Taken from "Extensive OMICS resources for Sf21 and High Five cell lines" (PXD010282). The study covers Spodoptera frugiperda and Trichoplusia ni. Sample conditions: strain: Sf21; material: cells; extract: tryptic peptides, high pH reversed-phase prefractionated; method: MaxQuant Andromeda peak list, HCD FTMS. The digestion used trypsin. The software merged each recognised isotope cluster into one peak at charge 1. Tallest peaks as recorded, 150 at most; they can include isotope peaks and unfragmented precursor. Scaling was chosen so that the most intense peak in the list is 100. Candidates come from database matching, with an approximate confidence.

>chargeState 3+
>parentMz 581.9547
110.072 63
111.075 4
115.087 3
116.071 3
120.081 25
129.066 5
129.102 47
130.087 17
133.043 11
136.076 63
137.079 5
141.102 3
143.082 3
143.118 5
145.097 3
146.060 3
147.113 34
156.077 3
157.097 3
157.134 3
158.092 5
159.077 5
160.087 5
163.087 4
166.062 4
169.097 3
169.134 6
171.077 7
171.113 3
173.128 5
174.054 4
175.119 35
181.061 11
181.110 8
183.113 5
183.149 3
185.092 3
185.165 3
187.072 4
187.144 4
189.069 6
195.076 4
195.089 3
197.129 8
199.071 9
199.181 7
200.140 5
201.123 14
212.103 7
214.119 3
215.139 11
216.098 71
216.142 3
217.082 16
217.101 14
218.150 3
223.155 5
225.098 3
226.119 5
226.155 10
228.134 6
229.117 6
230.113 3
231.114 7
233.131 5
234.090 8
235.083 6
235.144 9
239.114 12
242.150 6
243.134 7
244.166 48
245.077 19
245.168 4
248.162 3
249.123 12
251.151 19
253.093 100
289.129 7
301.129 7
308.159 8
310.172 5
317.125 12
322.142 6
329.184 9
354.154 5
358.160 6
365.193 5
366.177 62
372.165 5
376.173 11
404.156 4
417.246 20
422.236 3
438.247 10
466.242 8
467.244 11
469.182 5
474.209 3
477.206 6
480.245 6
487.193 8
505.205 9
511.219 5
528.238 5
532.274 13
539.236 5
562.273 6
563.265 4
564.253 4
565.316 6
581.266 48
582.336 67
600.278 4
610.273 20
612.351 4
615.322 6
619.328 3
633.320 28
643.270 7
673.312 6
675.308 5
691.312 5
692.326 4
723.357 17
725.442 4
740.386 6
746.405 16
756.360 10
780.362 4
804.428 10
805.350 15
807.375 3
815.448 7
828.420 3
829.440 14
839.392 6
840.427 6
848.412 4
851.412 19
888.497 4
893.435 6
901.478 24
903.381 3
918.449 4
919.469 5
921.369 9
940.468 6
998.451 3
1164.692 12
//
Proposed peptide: THHYALQM(ox)LTDIER
Confidence: secure, 99%
Modifications: oxidation on M8; Formula: C75H118N22O24S; Theoretical neutral mass: 1742.8410 Da; Bond coverage: 11 of 13; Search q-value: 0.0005; Stretches of unproven order: T1-H2, I12-E13
Assignments: 110.072: imm(H) | 111.075: imm(H) 13C | 136.076: imm(Y) | 137.079: imm(Y) 13C | 158.092: y1-NH3 | 175.119: y1 | 239.114: b2 | 308.159: y5-H2O^2+ | 358.160: b3-H2O | 365.193: y6-NH3^2+ | 372.165: internal-HYA | 376.173: b3 | 417.246: y3 | 532.274: y4 | 539.236: b4 | 610.273: b5 | 633.320: y5 | 723.357: b6 | 746.405: y6 | 829.440: y7-CH4SO | 851.412: b7 | 893.435: y7 | 998.451: b8